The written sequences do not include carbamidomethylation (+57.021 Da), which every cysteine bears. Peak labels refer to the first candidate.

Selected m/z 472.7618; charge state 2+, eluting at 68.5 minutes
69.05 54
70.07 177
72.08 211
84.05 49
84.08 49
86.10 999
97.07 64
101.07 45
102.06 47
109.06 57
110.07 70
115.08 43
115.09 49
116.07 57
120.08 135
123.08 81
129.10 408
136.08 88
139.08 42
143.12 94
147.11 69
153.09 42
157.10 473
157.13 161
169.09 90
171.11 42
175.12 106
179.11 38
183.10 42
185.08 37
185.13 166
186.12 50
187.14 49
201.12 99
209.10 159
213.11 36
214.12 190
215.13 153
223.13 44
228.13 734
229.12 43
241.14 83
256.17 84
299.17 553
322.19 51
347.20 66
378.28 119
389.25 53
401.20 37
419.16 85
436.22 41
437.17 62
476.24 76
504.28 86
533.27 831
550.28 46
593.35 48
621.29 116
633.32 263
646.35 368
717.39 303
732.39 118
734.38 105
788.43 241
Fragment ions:
84.05,imm(E-H2O)
86.10,imm(L/I)
102.06,imm(E)
129.10,a1
143.12,internal-IG-CO
157.10,b1
157.13,internal-AI-CO
171.11,internal-IG
175.12,y1
185.13,internal-AI
228.13,b2
256.17,internal-AAI
299.17,b3
347.20,y3
476.24,y4
533.27,y5
646.35,y6
717.39,y7
788.43,y8
Rank 1: (carb)-LAAIGEATR
Confidence in the match: near certain
Modifications: carbamylation on the N-terminus
Molecular formula: C39H69N13O14
Share of listed intensity explained: 61%
From protein: Plectin (PLEC, Q15149)
Protein positions: 1976-1984
Organism: Homo sapiens
Observed mass: 943.509 Da

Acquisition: Sample organism: Homo sapiens. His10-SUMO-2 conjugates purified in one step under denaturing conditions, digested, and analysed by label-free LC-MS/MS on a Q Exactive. Sample conditions: strain: U2OS; treatment: hydroxyurea; time: 24 h; extract: His10-SUMO-2 conjugate purification (denaturing). Digest: trypsin. Fragmentation was done with HCD.